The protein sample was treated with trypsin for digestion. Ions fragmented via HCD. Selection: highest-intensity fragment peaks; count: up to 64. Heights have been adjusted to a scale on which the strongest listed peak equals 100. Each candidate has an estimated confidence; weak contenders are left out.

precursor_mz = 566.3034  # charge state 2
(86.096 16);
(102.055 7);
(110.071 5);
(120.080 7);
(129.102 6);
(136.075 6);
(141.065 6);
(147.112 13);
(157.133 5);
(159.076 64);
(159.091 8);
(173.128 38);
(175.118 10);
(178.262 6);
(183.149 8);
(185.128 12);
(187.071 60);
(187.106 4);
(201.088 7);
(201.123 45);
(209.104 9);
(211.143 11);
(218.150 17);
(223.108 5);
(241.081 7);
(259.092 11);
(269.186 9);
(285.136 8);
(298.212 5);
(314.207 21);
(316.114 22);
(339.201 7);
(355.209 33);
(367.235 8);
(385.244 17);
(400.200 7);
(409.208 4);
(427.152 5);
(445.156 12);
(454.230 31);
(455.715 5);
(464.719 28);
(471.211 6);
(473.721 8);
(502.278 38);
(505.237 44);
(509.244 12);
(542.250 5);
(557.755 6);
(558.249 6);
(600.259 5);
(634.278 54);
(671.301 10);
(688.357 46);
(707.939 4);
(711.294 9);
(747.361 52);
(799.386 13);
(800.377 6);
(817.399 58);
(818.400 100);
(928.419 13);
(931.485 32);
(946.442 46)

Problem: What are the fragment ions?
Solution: 175.118 y1; 505.237 y5; 634.278 y6; 747.361 y7; 818.400 y8; 931.485 y9; 201.123 b2; 314.207 b3; 385.244 b4; 367.235 b4-H2O; 173.128 a2; 298.212 LIA internal; 86.096 imm(L/I); 102.055 imm(E)

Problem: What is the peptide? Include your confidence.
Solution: SLIALEGGSER
Probability: 99%

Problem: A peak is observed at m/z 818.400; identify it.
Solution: Peak at m/z 818.400, assigned y8: the last 8 residues (ALEGGSER), charge 1+.